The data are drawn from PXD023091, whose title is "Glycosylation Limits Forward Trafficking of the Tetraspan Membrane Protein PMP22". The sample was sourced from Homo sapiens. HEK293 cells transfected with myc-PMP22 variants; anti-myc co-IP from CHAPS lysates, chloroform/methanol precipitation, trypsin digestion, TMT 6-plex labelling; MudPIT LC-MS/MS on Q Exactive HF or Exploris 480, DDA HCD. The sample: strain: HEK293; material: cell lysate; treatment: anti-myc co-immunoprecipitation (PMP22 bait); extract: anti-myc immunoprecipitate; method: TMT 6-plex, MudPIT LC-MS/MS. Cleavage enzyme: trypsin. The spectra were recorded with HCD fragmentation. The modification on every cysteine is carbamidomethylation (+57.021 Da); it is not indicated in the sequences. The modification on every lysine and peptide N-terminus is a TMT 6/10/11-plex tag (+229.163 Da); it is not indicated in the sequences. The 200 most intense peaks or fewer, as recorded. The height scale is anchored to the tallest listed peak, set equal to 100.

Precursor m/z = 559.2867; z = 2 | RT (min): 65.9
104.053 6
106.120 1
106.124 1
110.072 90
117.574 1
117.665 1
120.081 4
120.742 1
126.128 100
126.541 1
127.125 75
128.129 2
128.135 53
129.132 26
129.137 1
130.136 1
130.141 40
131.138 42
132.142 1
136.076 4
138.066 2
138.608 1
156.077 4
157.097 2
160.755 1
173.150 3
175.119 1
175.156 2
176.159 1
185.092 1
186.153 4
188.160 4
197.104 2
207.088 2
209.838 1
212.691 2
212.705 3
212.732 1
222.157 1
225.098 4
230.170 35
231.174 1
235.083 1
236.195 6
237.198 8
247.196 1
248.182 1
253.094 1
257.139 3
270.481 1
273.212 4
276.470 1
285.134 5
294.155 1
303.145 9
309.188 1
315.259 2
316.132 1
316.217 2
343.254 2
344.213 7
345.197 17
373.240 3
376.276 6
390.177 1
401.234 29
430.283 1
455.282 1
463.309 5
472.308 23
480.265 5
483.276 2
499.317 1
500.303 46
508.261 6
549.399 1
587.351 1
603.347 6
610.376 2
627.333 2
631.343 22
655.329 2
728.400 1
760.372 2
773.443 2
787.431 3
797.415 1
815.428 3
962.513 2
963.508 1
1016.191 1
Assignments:
mz,ion
303.145,y2+ +HF
390.177,y3+ +S
344.213,b1+ +N
401.234,b2+ +G
500.303,b3+ +V
631.343,b4+ +M
728.400,b5+ +P
815.428,b6+ +S
285.134,y2-H2O+
483.276,b3-NH3+
797.415,b6-H2O+
316.217,a1+
373.240,a2+
472.308,a3+
603.347,a4+
787.431,a6+
157.097,GV internal
185.092,PS internal
197.104,SH-CO internal
207.088,SH-H2O internal
225.098,SH internal
316.132,MPS internal
104.053,imm M
110.072,imm H
120.081,imm F
230.170,cleaved tag
126.128,tag reporter
127.125,tag reporter
128.129,tag reporter
128.135,tag reporter
129.132,tag reporter
129.137,tag reporter
130.136,tag reporter
130.141,tag reporter
131.138,tag reporter
132.142,tag reporter isotope
231.174,cleaved tag isotope
Leading candidate: NGVMPSHF [0.95]
Mods: only the fixed ones | Theoretical neutral mass: 1116.5589 Da | Explained intensity: 83% | Bonds covered: 6 of 7 | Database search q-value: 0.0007 | Protein's organism: Homo sapiens | Neutral mass: 1116.559 Da | Order not shown by the fragments: H7-F8